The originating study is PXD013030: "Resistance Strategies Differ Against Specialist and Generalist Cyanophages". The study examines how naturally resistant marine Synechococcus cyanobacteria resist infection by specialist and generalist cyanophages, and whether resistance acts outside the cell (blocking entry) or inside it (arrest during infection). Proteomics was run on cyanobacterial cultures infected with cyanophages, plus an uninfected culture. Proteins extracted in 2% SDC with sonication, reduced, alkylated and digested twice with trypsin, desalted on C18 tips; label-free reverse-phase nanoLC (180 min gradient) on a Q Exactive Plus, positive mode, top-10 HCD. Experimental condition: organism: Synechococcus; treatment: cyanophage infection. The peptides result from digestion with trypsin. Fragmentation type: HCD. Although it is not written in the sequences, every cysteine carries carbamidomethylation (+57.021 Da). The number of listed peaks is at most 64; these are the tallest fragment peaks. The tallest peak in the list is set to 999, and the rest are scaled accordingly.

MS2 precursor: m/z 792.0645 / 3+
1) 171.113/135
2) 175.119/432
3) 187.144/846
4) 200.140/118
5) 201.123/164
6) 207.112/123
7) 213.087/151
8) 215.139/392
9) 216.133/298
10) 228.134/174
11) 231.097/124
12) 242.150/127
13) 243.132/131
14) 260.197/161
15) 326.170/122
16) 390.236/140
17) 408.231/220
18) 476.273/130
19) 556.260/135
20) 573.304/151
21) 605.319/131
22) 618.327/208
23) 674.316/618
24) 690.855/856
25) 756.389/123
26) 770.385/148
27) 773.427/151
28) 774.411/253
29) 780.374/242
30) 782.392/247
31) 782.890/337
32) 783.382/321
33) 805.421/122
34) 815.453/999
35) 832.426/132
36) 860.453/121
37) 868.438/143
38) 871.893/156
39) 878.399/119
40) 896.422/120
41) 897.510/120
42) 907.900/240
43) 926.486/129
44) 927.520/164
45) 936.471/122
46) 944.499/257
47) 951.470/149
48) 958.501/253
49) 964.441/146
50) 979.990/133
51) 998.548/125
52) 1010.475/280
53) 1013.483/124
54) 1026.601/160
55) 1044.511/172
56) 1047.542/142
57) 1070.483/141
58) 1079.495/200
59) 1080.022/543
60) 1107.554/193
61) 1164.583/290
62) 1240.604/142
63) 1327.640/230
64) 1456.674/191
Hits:
  SKAEFNKLEYGYEPIESELK | high
Modifications: none | Formula: C108H164N24O36 | Monoisotopic mass: 2373.1740 Da | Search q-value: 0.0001 | Order not fixed by the main ion series: S1-K2, F5-K7, P14-I15, S17-E18, L19-K20
Fragment annotation:
* 216.133 = b2
* 260.197 = y2
* 408.231 = y7^2
* 476.273 = y4
* 556.260 = internal-PIESE
* 605.319 = y5
* 780.374 = b13^2
* 805.421 = b7
* 815.453 = y7
* 926.486 = y8-H2O
* 944.499 = y8
* 979.990 = y16^2
* 1044.511 = y17^2
* 1047.542 = b9
* 1080.022 = y18^2
* 1107.554 = y9
* 1164.583 = y10
* 1327.640 = y11
* 1456.674 = y12